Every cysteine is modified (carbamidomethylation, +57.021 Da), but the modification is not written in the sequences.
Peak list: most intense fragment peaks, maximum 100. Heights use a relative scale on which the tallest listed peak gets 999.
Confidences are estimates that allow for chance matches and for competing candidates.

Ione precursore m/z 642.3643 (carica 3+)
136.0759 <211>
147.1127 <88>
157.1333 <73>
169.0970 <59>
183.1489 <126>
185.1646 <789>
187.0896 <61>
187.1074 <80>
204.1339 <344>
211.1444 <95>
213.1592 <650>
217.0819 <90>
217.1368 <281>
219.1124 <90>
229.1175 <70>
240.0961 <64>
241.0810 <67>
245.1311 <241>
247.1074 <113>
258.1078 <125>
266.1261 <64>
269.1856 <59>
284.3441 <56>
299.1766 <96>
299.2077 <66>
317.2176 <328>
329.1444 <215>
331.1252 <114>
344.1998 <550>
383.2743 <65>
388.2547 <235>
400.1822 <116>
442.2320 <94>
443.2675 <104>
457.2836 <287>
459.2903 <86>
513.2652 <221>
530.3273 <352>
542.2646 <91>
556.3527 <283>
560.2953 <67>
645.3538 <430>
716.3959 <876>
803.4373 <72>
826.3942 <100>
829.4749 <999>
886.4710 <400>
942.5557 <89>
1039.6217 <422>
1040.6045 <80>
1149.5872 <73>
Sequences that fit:
1. IVMLVSENPLLADAAALGK (near certain)
Mods: none; Calculated monoisotopic mass: 1924.0703 Da; Matched intensity: 81%; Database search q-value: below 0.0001; Protein: Ankyrin repeat and MYND domain-containing protein 2 (Ankmy2, Q3TPE9); Position in protein: 178-196; Protein's organism: Mus musculus; Neutral mass: 1924.071 Da; Residues the ladder does not order: I1-V2, S6-N8
Assigned peaks:
147.1127,y1
183.1489,PL-CO internal
185.1646,a2
187.1074,y2-NH3
204.1339,y2
211.1444,PL internal
213.1592,b2
217.0819,SE internal
217.1368,ML-CO internal
245.1311,ML internal
258.1078,ADA internal
299.2077,y3-H2O
317.2176,y3
329.1444,ADAA internal
331.1252,SEN internal
344.1998,b3
388.2547,y4
443.2675,VMLV internal
457.2836,b4
459.2903,y5
530.3273,y6
556.3527,b5
645.3538,y7
716.3959,y8
829.4749,y9
886.4710,b8
942.5557,y10
1039.6217,y11

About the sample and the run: Sample species: Mus musculus. Conditions of this sample: material: whole brain lysate immunoprecipitate; treatment: anti-Gαo IP, GTPγS; dose: 100 µM nucleotide; extract: gel plug in-gel tryptic digest. For digestion, trypsin was used. What were the spectra measured on? Q Exactive Plus.